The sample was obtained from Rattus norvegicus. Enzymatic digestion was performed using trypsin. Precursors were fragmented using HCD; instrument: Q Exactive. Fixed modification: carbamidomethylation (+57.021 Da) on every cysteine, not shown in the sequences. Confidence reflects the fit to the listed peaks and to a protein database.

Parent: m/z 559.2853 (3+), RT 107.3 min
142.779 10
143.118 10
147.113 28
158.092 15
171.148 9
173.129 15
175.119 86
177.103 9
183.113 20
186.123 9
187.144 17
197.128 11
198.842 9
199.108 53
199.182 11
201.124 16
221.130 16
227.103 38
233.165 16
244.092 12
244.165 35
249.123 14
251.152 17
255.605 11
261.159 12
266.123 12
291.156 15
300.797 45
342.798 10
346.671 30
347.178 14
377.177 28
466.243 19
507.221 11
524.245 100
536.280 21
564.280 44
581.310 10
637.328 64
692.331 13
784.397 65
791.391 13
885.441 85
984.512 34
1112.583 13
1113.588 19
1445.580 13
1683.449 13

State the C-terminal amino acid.
Arginine, i.e. R.

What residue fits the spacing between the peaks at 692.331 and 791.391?
The observed gap, 99.060, agrees with the residue mass of valine (V), 99.068.

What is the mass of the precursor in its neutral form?
With 1.00728 as the proton mass, (m/z − 1.00728) × 3 = 1674.834 Da.

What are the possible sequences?
PESLHQVTFLFSDR - secure

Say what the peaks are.
175.119 [y1]; 377.177 [y3]; 524.245 [y4]; 637.328 [y5]; 784.397 [y6]; 885.441 [y7]; 984.512 [y8]; 1112.583 [y9]; 227.103 [b2]; 564.280 [b5]; 692.331 [b6]; 346.671 [b6²⁺]; 791.391 [b7]; 158.092 [y1-NH3]; 507.221 [y4-NH3]; 199.108 [a2]; 536.280 [a5]; 173.129 [int(SL-CO)]; 183.113 [int(SL-H2O)]; 201.124 [int(SL)]; 221.130 [int(TF-CO)]; 233.165 [int(FL-CO)]; 249.123 [int(TF)]; 251.152 [int(LH)]; 261.159 [int(FL)]; 266.123 [int(HQ)]; 466.243 [int(SLHQ)]

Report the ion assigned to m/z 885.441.
Identity of m/z 885.441: y7 - the last 7 residues (TFLFSDR), charge 1+.